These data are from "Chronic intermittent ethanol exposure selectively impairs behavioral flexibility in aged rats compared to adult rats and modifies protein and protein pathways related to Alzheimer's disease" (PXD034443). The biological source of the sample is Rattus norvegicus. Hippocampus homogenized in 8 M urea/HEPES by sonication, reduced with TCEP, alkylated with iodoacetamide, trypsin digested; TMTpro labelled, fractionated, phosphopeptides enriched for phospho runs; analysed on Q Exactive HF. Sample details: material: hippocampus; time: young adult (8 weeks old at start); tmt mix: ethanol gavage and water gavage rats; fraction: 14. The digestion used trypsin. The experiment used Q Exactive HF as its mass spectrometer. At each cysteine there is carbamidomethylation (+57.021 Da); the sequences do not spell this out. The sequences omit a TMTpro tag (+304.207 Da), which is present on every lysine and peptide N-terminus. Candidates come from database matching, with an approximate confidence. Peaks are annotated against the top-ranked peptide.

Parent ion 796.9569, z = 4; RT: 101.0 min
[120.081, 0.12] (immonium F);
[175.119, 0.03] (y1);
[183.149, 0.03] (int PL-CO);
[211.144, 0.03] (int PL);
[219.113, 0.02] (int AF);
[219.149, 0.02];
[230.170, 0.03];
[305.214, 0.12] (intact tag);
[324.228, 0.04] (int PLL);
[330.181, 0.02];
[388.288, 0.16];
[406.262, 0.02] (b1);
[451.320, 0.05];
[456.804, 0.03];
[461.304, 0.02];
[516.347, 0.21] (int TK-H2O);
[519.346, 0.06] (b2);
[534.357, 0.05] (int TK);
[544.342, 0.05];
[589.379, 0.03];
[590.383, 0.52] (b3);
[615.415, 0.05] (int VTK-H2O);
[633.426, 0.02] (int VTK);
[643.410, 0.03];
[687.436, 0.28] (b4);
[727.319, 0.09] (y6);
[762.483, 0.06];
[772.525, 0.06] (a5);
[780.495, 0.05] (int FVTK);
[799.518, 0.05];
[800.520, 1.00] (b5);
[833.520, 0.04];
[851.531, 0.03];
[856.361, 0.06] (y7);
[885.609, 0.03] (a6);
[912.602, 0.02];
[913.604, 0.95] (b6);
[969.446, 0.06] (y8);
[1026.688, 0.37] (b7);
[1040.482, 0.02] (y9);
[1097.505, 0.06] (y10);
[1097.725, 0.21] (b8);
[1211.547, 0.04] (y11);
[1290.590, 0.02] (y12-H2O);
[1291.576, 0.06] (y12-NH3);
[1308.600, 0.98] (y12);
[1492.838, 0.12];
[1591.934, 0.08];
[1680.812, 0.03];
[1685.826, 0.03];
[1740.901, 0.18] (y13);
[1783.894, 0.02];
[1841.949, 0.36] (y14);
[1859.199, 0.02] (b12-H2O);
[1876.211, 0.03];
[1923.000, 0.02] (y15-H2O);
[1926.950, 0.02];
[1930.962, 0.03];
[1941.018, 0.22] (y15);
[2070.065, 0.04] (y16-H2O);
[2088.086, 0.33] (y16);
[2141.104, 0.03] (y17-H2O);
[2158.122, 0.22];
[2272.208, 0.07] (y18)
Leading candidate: TLAPLLLAFVTKPNGALESCSFAR
How sure: 0.99
Modifications: only the fixed ones; Chemical formula: C133[13C]14H240N32[15N]4O39S; Calculated mass: 3183.7975 Da; Error: +0.3 ppm; Matched intensity: 85%; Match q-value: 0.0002; From protein: Ran GTPase-activating protein 1 (Rangap1, A0A0G2K5R3); Species: Rattus norvegicus; Measured neutral mass: 3183.798 Da; Order taken from the database: S19-A23